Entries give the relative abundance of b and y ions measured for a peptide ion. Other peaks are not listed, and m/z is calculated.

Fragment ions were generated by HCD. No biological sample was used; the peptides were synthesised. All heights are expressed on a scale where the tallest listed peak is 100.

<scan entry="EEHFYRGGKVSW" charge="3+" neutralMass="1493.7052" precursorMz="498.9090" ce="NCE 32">
<mz_values>205.0972 259.0925 292.1292 395.2219 396.1514 431.6957 476.7536 488.7172 543.2198 550.2878 552.7647 602.2989 618.8173 645.8149 683.3386 706.2831 952.4999 976.4272 1099.5684 1104.5221</mz_values>
<intensity_values>100 6 82 4 31 2 36 8 4 83 24 18 66 48 8 2 10 10 9 6</intensity_values>
<ion>"y1+" "b2+" "y2+" "y7++" "b3+" "b6++" "y8++" "b8++" "b4+" "y9++" "b9++" "b10++" "y10++" "b11++" "y11++" "b5+" "y8+" "b8+" "y9+" "b9+"</ion>
</scan>

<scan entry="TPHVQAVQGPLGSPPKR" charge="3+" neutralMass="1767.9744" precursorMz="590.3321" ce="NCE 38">
<mz_values>175.1190 199.1077 249.1634 282.1505 317.6690 321.1901 336.1666 367.2032 400.2667 426.2585 431.2325 435.2350 454.7693 459.7432 497.3195 563.2936 584.3515 634.3307 641.3729 733.3992 754.4570 851.5098 861.4577 908.5312 918.4792 1036.5898</mz_values>
<intensity_values>23 5 13 4 5 1 10 2 13 8 1 9 3 3 54 13 23 37 100 18 37 28 3 40 21 8</intensity_values>
<ion>"y1+" "b2+" "y4++" "b5++" "b6++" "y6++" "b3+" "b7++" "y3+" "y8++" "b8++" "b4+" "y9++" "b9++" "y4+" "b5+" "y5+" "b6+" "y6+" "b7+" "y7+" "y8+" "b8+" "y9+" "b9+" "y10+"</ion>
</scan>

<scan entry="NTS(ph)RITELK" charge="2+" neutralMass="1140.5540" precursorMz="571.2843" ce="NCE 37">
<mz_values>147.1128 216.0979 260.1969 389.2395 490.2871 603.3712 759.4723 882.3717</mz_values>
<intensity_values>100 4 86 4 8 4 4 7</intensity_values>
<ion>"y1+" "b2+" "y2+" "y3+" "y4+" "y5+" "y6+" "b7+"</ion>
</scan>

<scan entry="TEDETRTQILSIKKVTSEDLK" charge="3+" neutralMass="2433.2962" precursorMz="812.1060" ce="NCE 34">
<mz_values>147.1128 231.0975 260.1969 346.1245 375.2238 481.2147 524.3058 537.7567 591.2985 692.3461 732.3159 791.4146 822.4518 871.9860 919.5095 961.4221 1030.5471 1047.6045 1074.5062 1088.0605 1102.6102 1187.5902 1274.6223 1387.7063</mz_values>
<intensity_values>70 26 100 9 15 13 9 9 15 34 11 47 15 11 40 36 11 26 28 15 9 15 23 19</intensity_values>
<ion>"y1+" "b2+" "y2+" "b3+" "y3+" "b8++" "y9++" "b9++" "y5+" "y6+" "b6+" "y7+" "b14++" "b15++" "y8+" "b8+" "b18++" "y9+" "b9+" "b19++" "y19++" "b10+" "b11+" "b12+"</ion>
</scan>